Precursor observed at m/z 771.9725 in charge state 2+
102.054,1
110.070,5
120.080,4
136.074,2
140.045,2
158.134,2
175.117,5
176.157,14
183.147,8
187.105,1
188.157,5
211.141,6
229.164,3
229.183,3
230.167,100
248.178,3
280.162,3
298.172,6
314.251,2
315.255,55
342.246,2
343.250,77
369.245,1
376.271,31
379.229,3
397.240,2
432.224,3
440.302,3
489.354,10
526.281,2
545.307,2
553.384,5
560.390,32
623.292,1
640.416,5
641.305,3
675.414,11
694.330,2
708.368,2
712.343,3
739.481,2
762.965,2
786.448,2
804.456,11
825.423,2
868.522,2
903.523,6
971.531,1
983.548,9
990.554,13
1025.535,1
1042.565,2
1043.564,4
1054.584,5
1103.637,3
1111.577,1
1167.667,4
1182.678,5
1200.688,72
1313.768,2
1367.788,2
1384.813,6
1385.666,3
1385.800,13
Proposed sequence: (+229.16)-IPLSVEDAIK(+229.16) [0.99]
PTMs: a TMT 6/10/11-plex tag on the N-terminus and a TMT 6/10/11-plex tag on K10; Error: -8.4 ppm; Intensity explained: 82%; Cleavages seen: 9 of 9; Protein match: Acetyl-CoA carboxylase (NEMVEDRAFT_v1g20079, A7RXZ3); Protein positions: 812-821; Protein's organism: Nematostella vectensis; Precursor neutral mass: 1541.930 Da
Peak annotations: 102.05 [Imm-E]; 183.15 [int. PL-CO]; 187.11 [int. SV]; 211.14 [int. PL]; 230.17 [intact tag]; 280.16 [int. PLS-H2O]; 298.17 [int. PLS]; 315.26 [a1]; 343.25 [b1]; 376.27 [y1]; 397.24 [int. PLSV]; 440.30 [b2]; 489.35 [y2]; 526.28 [int. PLSVE]; 553.38 [b3]; 560.39 [y3]; 640.42 [b4]; 641.31 [int. PLSVED]; 675.41 [y4]; 739.48 [b5]; 762.97 [p-H2O 2+]; 786.45 [y5-H2O]; 804.46 [y5]; 868.52 [b6]; 903.52 [y6]; 983.55 [b7]; 990.55 [y7]; 1054.58 [b8]; 1103.64 [y8]; 1167.67 [b9]; 1182.68 [y9-H2O]; 1200.69 [y9]

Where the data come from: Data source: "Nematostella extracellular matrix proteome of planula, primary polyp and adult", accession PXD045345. organism=Nematostella vectensis. Experimental condition: material: decellularized mesoglea (extracellular matrix). Proteins were subjected to digestion with trypsin. Instrument of acquisition: Q Exactive.